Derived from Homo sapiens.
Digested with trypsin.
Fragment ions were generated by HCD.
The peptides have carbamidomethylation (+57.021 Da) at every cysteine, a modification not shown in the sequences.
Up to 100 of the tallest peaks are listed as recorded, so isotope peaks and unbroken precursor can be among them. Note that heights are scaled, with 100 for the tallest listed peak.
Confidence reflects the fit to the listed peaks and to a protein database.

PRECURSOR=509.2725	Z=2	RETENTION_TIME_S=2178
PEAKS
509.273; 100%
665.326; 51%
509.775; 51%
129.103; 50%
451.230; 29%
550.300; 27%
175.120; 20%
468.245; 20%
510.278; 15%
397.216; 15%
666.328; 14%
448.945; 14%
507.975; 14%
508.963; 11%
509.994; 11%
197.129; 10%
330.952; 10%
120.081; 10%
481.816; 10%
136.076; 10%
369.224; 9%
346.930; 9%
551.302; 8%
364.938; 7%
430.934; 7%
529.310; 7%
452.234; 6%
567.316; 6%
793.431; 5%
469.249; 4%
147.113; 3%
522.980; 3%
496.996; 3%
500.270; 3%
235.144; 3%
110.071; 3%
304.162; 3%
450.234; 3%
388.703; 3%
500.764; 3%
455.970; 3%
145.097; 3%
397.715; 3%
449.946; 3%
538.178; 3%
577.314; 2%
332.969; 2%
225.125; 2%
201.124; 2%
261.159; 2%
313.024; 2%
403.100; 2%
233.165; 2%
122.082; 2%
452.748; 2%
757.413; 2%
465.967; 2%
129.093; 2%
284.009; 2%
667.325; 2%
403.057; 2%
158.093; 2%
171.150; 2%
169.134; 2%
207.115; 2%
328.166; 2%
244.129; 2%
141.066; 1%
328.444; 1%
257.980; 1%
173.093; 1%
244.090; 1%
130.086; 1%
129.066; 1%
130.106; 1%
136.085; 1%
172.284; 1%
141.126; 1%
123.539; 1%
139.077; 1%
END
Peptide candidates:
- [-17.0265]-QLKDVFER, 99%
Theoretical neutral mass: 1016.5291 Da | Error: +1.3 ppm | Matched intensity: 63% | Backbone bonds with an ion: 6 of 7 | Protein match: Inactive phospholipase D5 (PLD5, Q8N7P1) | Residues: 485-492
Peak labels:
120.081 → immonium F
158.093 → y1-NH3
175.120 → y1
197.129 → a2
207.115 → b2-H2O
225.125 → b2
244.129 → internal-KD
304.162 → y2
388.703 → y6-NH3²⁺
397.216 → y6²⁺
397.715 → y6²⁺+i
450.234 → b4-H2O
451.230 → y3
452.234 → y3+i
468.245 → b4
469.249 → b4+i
500.270 → precursor-H2O²⁺
500.764 → precursor-NH3²⁺
509.273 → precursor²⁺
509.775 → precursor²⁺+i
510.278 → precursor²⁺+2i
550.300 → y4
551.302 → y4+i
567.316 → b5
665.326 → y5
666.328 → y5+i
793.431 → y6